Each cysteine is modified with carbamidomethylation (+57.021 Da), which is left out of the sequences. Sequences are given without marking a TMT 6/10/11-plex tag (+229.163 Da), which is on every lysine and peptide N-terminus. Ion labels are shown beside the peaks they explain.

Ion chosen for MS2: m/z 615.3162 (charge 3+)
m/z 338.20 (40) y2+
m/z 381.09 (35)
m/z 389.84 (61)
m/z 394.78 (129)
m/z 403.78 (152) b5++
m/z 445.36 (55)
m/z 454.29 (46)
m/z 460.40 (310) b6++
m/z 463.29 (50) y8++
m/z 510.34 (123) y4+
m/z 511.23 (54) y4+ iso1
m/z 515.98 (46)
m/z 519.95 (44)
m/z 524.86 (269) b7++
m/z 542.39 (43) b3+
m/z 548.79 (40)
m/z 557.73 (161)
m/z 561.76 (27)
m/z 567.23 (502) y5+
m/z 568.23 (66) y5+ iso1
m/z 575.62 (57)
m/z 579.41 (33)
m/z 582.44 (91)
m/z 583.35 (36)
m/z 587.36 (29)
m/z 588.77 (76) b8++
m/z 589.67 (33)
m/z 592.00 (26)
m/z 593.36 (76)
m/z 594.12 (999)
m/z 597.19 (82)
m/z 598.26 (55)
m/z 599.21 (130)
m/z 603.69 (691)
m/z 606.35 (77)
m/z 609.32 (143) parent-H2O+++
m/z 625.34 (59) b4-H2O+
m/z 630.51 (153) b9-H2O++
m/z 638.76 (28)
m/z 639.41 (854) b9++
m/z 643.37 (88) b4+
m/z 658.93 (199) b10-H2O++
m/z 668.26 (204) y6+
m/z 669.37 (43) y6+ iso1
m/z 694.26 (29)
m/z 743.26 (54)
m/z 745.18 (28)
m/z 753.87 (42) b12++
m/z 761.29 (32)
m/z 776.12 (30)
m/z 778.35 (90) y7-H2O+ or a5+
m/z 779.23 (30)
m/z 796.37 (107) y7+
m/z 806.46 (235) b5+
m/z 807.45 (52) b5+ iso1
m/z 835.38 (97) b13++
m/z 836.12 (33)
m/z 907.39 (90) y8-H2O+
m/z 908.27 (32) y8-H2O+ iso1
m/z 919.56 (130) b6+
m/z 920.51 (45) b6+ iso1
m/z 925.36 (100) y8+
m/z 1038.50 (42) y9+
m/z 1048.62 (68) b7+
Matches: {"AIQTYLEQTGN(deam)GYR": "95%"}
Modified residues: deamidation on N11 | Elemental formula: C78[13C]4H127N20[15N]O27 | Share of listed intensity explained: 58% | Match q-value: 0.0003 | Protein: Poly [ADP-ribose] polymerase (Parp3, A0A8I5ZLL0) | Location: 331-344 | Observed mass: 1842.927 Da | Stretches of unproven order: A1-Q3, N11-G12

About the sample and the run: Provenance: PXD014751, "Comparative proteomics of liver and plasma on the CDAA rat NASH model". Origin (species): Rattus norvegicus. The sample: strain: Han Wistar (RjHan:WI); time: 12 weeks on diet; diet: CDAA and CSAA animals mixed in one TMT plex. Proteolysis: trypsin. Spectra were acquired by CID fragmentation; the instrument was Orbitrap Fusion Lumos. The fragment scans are low resolution (about ±0.5 m/z).